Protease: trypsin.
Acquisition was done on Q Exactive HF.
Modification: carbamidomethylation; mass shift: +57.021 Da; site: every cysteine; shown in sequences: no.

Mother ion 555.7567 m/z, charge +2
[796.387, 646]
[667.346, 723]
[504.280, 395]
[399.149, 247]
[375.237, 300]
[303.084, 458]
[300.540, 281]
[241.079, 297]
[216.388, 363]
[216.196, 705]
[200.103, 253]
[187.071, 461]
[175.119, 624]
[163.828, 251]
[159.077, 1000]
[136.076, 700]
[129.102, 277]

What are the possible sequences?
DAQEYESLR
Probability correct: 0.99
Lower-ranked matches: none close

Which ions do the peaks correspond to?
imm Y 136.076 | a2 159.077 | y1 175.119 | b2 187.071 | AQ internal 200.103 | y3 375.237 | y4 504.280 | y5 667.346 | y6 796.387

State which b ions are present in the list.
b2.

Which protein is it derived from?
Secretory component protein shr3 (KXV57_008894, A0A229X928), residues 200 to 208.

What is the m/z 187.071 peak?
Assignment for m/z 187.071: b2, i.e. the first 2 residues (DA), charge 1+.

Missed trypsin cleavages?
The peptide contains none.